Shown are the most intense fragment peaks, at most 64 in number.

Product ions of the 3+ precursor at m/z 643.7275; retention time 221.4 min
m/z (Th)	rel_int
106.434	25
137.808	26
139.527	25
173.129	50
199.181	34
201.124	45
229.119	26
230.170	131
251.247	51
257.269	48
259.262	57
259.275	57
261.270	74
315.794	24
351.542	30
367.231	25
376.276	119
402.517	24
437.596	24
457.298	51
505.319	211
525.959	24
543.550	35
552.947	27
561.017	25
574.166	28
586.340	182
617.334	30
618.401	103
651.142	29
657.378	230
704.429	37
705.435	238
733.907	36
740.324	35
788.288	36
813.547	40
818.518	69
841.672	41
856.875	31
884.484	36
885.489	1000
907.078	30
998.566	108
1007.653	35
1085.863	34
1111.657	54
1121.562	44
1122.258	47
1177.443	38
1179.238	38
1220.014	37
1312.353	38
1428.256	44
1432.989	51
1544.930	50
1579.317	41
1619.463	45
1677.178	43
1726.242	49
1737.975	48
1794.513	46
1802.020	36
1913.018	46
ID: (tmt)-LNEALDILLSLEK(tmt) [secure]
Formula: C82[13C]8H155N17[15N]2O26; Share of listed intensity explained: 59%; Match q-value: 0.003; Protein match: 26S proteasome regulatory subunit N5 (MGAL_10B078090, A0A8B6BGE7); Neutral mass: 1928.161 Da; Order not fixed by the main ion series: L1-N2, L5-D6
Peak labels:
  173.129 LS-CO internal
  201.124 LS internal
  229.119 LD internal
  230.170 whole tag
  376.276 y1
  457.298 b2
  505.319 y2
  586.340 b3
  618.401 y3
  657.378 b4
  705.435 y4
  818.518 y5
  885.489 b6
  998.566 b7
  1111.657 b8

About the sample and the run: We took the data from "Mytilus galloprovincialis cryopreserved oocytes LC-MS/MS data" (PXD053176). The material is from Mytilus galloprovincialis. Experimental condition: material: oocytes; multiplexed conditions: seawater control, DMSO 1.5 M, ethylene glycol 1.5 M, each cryoprotectant with flash freezing or monitored slow freezing; fraction: 7. The proteins were cleaved with trypsin. Tandem mass spectra were obtained on LTQ Orbitrap Elite.